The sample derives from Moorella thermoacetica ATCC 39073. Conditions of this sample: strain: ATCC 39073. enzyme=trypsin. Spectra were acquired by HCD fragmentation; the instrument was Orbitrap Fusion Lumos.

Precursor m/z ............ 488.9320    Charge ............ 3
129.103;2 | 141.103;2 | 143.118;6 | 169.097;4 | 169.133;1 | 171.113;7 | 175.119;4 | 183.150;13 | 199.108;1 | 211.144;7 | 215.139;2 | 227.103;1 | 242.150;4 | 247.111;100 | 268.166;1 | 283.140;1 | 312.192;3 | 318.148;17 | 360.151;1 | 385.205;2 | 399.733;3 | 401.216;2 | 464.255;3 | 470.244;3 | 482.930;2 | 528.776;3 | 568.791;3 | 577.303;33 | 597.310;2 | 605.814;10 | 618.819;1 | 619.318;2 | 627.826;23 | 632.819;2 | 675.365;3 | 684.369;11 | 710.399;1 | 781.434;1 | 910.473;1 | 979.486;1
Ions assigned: 175.119 is y1+ | 401.216 is y3+ | 399.733 is y7++ | 464.255 is y8++ | 528.776 is y9++ | 577.303 is y10++ | 385.205 is y10+++ | 627.826 is y11++ | 684.369 is y12++ | 211.144 is b2+ | 312.192 is b3+ | 597.310 is y5-NH3+ | 710.399 is y6-NH3+ | 781.434 is y7-NH3+ | 910.473 is y8-NH3+ | 568.791 is y10-NH3++ | 618.819 is y11-H2O++ | 619.318 is y11-NH3++ | 675.365 is y12-H2O++ | 183.150 is a2+ | 482.930 is p-H2O+++ | 143.118 is internal IG-CO | 171.113 is internal IG | 199.108 is internal TP | 215.139 is internal LT | 227.103 is internal PE | 242.150 is internal AIG
ID: PLTPEEAIGRPER [99%]
Modified residues: none
Molecular formula: C63H105N19O21
Monoisotopic mass: 1463.7732 Da
Mass error: +0.6 ppm
Intensity explained: 50%
Backbone bonds with an ion: 8 of 12
Observed mass: 1463.774 Da